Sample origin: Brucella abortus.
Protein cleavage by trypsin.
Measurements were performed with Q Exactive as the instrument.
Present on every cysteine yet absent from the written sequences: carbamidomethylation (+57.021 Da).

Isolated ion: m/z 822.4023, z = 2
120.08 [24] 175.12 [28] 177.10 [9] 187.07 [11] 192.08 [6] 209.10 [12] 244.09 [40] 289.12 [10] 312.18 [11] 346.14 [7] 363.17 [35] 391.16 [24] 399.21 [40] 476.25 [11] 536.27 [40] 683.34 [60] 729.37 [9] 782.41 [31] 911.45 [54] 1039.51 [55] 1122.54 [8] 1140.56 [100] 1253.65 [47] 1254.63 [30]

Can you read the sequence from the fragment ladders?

Neutral mass 1642.790 Da (precursor m/z 822.4023, 2+).

The y series is read from the C-terminus and starts from water plus a proton (19.018):
y1 175.12: +156.10 = R
y2 312.18: +137.06 = H
y3 399.21: +87.03 = S
y4 536.27: +137.06 = H
y5 683.34: +147.07 = F
y6 782.41: +99.07 = V
y7 911.45: +129.04 = E
y8 1039.51: +128.06 = Q
y9 1140.56: +101.05 = T
y10 1253.65: +113.09 = L/I
Final y -> MH+: 390.15 = residues not identified by this step

b series, reading in from the N-terminus, initial value a proton (1.007):
b 187.07: +186.06 = tentatively W, or A + D, or E + G, order unknown
b 244.09: +57.02 = G
b 391.16: +147.07 = F

That gives {186.06}GFLTQEVFHSHR; these steps do not settle the rest. Mass does not tell L from I, so L stands for either.

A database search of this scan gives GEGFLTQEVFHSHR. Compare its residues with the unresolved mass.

GE weighs 186.064, for the gap of 186.06.
The peptide's calculated mass is 1642.785 Da.

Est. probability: 0.99
Assignments: y1 (175.12), y2 (312.18), y3 (399.21), y4 (536.27), y5 (683.34), y6 (782.41), y7 (911.45), y8 (1039.51), y9 (1140.56), y10 (1253.65), y12²⁺ (729.37), b2 (187.07), b3 (244.09), b4 (391.16), y9-H2O (1122.54), a4 (363.17), imm. F (120.08)